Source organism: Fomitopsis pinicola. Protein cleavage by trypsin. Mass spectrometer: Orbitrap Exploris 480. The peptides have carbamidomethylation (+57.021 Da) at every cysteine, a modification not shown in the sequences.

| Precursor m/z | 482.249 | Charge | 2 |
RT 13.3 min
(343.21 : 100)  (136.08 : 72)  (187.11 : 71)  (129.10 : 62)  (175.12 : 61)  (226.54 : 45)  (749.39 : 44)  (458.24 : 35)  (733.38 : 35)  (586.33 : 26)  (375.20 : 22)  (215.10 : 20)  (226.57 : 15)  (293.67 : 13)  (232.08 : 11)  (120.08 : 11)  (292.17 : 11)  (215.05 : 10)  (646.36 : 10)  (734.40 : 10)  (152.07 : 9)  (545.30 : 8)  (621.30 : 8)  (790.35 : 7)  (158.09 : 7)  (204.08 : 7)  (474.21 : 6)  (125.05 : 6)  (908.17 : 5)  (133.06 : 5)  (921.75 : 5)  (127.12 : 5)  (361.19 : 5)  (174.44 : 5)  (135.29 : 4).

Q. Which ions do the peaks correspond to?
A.
imm. Y: 136.08
y1-NH3+: 158.09
y1+: 175.12
a2+: 187.11
b2+: 215.10
internal YK: 292.17
y5++: 293.67
y3+: 343.21
y6++: 375.20
y4+: 458.24
y5+: 586.33
y6+: 749.39

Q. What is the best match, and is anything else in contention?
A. DVYKDPAR [confident]